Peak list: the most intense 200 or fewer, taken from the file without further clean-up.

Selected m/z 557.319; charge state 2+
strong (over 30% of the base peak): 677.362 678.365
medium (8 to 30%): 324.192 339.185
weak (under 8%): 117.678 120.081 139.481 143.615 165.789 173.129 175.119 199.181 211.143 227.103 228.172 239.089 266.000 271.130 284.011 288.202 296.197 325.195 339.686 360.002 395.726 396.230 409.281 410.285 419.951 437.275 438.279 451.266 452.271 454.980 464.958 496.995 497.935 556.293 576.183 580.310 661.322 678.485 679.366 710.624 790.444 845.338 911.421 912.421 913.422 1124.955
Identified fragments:
y1+: 175.119
y2+: 288.202
y3+: 451.266
y4+: 580.310
y5+: 677.362
y5++: 339.185
y6+: 790.444
y6++: 395.726
b3+: 324.192
b4+: 437.275
a3+: 296.197
a4+: 409.281
int. LP: 211.143
int. PE: 227.103
b3+ isotope: 325.195
y5++ isotope: 339.686
y6++ isotope: 396.230
a4+ isotope: 410.285
b4+ isotope: 438.279
y3+ isotope: 452.271
y5+ isotope: 678.365
y5+ 2nd isotope: 679.366
Proposed sequence: (-17.03)-QVLLPEYLR
Certainty: 99%
Runners-up: none
Mods: cyclisation to pyroglutamate on the N-terminus | Molecular formula: C53H84N12O14 | Bond coverage: 6 of 8 | From protein: BMP/retinoic acid-inducible neural-specific protein 2 (BRINP2, Q9C0B6) | Observed mass: 1112.623 Da | Residues whose order the peaks leave open: Q1-L3

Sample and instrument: Taxon: Homo sapiens. Fragmentation mode: HCD.